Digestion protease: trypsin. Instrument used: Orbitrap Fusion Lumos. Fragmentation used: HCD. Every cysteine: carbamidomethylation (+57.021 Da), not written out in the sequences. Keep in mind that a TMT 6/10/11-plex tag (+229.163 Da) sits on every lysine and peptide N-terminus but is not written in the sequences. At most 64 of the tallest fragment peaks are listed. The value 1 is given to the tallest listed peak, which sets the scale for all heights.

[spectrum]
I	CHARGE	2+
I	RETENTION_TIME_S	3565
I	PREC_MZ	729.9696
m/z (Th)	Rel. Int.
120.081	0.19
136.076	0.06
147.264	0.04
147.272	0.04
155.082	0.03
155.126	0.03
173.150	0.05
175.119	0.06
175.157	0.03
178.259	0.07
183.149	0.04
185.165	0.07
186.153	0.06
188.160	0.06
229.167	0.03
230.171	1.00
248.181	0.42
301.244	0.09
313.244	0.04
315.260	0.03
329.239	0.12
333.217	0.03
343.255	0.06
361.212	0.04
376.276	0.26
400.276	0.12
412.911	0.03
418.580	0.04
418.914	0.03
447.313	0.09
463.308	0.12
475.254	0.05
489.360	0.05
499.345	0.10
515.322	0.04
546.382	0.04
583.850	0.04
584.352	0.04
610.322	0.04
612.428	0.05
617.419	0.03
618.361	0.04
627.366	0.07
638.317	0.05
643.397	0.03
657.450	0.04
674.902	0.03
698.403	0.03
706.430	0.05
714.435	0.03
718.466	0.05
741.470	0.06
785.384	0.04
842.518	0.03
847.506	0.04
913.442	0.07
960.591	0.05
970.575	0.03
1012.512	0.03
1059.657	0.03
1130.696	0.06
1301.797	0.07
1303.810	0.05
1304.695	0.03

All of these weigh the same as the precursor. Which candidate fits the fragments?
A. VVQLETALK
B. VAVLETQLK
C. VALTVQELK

B fits best. b and y ion matches: 5 for A, 15 for B and 7 for C.

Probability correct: 0.99
Fragment ions: cleaved tag (230.171); y(1) (376.276); b(2) (400.276); b(1) (329.239); b(3) (499.345); a(1) (301.244); b(5) (741.470); y(8) (1130.696); y(6) (960.591); y(4) (718.466); b(4) (612.428); y(2) (489.360); y(5) (847.506); b(7) (970.575); b(6) (842.518); y(3) (617.419); y(7) (1059.657)